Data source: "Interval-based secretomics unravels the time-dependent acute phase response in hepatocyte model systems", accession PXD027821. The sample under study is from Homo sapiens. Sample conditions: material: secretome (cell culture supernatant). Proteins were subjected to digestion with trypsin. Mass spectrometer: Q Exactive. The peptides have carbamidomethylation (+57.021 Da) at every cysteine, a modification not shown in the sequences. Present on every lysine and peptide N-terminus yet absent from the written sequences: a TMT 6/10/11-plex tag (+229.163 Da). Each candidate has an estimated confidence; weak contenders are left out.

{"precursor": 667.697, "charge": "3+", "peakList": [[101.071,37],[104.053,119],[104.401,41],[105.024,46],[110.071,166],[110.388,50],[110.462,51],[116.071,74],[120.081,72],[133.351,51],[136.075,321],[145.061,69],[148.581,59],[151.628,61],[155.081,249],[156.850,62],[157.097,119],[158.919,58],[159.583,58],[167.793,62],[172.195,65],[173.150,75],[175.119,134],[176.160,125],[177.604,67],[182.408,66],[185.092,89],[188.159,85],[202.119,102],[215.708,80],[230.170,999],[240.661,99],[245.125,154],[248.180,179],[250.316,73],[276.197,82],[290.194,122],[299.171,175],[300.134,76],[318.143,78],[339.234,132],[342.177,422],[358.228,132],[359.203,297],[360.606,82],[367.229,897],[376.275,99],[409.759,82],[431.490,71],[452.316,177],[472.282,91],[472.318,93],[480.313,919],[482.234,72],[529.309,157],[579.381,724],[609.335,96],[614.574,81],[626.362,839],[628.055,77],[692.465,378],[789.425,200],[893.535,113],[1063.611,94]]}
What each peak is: 230.170 intact tag; 480.313 b2; 367.229 b1; 626.362 y6; 579.381 b3; 342.177 y3-17; 692.465 b4; 136.075 immonium Y; 359.203 y3; 155.081 internal-PG; 789.425 y7; 452.316 a2; 110.071 immonium H; 529.309 y5; 245.125 y2-17; 175.119 y1; 339.234 a1; 290.194 b3^2; 157.097 internal-PS-28; 104.053 immonium M; 893.535 b7; 240.661 b2^2; 609.335 y6-17; 1063.611 b9-18; 185.092 internal-PS; 409.759 b6-18^2; 318.143 internal-YPG; 145.061 internal-SG
Proposed peptide: HIVLSGGSTMYPGLPSR
Chance of being right: 99%
Modified residues: only the fixed ones | Formula: C86[13C]4H146N23[15N]O25S | Monoisotopic mass: 2000.0716 Da | Cleavages seen: 10 of 16 | Protein: Actin-related protein 2 (ACTR2, P61160) | Position in protein: 300-316 | Neutral mass: 2000.069 Da